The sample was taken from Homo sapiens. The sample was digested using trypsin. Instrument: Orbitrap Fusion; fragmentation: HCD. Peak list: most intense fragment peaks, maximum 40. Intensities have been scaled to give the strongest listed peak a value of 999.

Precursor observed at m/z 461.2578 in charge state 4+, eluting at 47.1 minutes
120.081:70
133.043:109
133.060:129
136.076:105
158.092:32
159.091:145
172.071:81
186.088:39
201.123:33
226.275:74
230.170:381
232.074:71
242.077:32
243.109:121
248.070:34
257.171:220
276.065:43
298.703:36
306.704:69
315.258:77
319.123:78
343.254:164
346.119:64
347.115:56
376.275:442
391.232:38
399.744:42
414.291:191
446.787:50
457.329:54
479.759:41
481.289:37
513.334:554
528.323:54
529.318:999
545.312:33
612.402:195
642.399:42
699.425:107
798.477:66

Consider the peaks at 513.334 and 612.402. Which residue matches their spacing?
Gap of 99.068 observed, consistent with residue mass 99.068 for valine (V).

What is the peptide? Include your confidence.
{"(+229.16)-IADLGNAC(+57.02)WVHK(+229.16)": "confident, 99%"}

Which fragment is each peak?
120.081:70 unassigned
133.043:109 imm. C(cam)
133.060:129 unassigned
136.076:105 unassigned
158.092:32 int NA-28
159.091:145 imm. W
172.071:81 int GN
186.088:39 int NA
201.123:33 unassigned
226.275:74 unassigned
230.170:381 tag ion
232.074:71 int AC(+57.02)
242.077:32 unassigned
243.109:121 int GNA
248.070:34 unassigned
257.171:220 y2(2+)
276.065:43 unassigned
298.703:36 unassigned
306.704:69 y3(2+)
315.258:77 a1
319.123:78 int C(+57.02)W-28
343.254:164 b1
346.119:64 int NAC(+57.02)
347.115:56 int C(+57.02)W
376.275:442 y1
391.232:38 y4-17(2+)
399.744:42 y4(2+)
414.291:191 b2
446.787:50 unassigned
457.329:54 unassigned
479.759:41 y5(2+)
481.289:37 unassigned
513.334:554 y2
528.323:54 unassigned
529.318:999 b3
545.312:33 unassigned
612.402:195 y3
642.399:42 b4
699.425:107 b5
798.477:66 y4

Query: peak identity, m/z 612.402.
That's y3 at m/z 612.402, in other words the last 3 residues (VHK), charge 1+.

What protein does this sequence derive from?
SRSF protein kinase 1 (SRPK1, Q96SB4), residues 495 to 506; the same sequence is also encoded elsewhere (other genes: 2).

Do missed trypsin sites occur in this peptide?
Zero missed sites.

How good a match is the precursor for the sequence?
Calculated m/z: 461.2579; error: -0.1 ppm.